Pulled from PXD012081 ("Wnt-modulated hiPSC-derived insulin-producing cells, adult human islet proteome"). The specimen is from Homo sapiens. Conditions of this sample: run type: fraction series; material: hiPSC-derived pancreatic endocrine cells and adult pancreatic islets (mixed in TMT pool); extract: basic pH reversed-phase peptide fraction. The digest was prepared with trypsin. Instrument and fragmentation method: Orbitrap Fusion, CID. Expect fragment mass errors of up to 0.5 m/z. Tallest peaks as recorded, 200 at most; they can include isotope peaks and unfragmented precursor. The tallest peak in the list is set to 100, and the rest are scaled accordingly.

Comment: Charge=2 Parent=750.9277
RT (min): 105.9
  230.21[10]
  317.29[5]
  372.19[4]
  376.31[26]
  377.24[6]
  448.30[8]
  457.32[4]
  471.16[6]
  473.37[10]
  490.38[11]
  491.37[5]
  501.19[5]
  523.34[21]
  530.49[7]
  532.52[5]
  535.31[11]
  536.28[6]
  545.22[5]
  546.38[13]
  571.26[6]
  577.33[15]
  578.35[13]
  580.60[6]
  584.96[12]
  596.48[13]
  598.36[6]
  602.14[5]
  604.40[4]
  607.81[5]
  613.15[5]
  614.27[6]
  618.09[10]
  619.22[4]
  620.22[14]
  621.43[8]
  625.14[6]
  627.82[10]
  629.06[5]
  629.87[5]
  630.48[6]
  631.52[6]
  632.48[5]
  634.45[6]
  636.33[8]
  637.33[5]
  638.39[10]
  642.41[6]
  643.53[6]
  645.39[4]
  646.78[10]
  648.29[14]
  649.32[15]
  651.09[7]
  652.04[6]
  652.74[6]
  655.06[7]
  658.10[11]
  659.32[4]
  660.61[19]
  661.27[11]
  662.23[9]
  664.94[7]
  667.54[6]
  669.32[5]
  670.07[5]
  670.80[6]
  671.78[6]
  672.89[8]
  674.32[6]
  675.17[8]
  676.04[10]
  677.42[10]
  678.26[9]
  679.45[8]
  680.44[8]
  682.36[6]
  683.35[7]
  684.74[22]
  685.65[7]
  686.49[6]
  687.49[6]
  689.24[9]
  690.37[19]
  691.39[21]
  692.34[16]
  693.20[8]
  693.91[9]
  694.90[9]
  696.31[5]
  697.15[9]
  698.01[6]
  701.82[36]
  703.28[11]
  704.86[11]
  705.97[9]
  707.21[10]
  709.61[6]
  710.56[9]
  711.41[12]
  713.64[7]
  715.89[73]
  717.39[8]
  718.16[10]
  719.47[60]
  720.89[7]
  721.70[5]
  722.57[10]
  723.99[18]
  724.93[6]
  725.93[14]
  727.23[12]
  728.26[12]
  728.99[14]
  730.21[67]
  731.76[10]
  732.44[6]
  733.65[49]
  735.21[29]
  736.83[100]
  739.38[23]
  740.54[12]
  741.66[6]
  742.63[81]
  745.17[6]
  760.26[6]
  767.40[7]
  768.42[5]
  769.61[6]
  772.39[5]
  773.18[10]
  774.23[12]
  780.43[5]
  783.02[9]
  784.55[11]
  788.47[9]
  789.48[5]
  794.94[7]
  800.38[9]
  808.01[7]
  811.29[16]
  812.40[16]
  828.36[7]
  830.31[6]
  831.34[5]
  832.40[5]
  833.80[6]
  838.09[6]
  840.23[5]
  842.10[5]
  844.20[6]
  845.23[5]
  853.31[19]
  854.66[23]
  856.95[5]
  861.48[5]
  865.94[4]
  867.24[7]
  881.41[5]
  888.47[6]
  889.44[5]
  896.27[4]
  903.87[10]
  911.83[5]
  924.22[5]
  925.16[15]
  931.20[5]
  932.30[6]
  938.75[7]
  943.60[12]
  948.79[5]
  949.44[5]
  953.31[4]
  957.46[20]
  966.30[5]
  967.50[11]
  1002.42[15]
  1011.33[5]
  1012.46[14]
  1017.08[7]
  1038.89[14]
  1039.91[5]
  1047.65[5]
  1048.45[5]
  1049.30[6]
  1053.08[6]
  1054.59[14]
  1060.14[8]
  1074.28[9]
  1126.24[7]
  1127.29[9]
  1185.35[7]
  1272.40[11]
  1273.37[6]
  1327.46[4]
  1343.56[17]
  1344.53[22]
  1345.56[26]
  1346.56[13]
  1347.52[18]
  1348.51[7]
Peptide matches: {"[TMT6plex]-SMSLYLSNK[TMT6plex]": "90%"}
Mods: a TMT 6/10/11-plex tag on the N-terminus and a TMT 6/10/11-plex tag on K9
Calculated mass: 1499.8423 Da
Error: -1.0 ppm
Bonds covered: 7 of 8
From protein: Conserved oligomeric Golgi complex subunit 3 (COG3, Q96JB2)
Location: 767-775
Neutral mass: 1499.841 Da
Labelled peaks: 376.31 (y1), 853.31 (y5), 690.37 (y4), 811.29 (b5), 577.33 (y3), 648.29 (b4), 535.31 (b3), 490.38 (y2), 448.30 (b2), 377.24 (y1 isotope)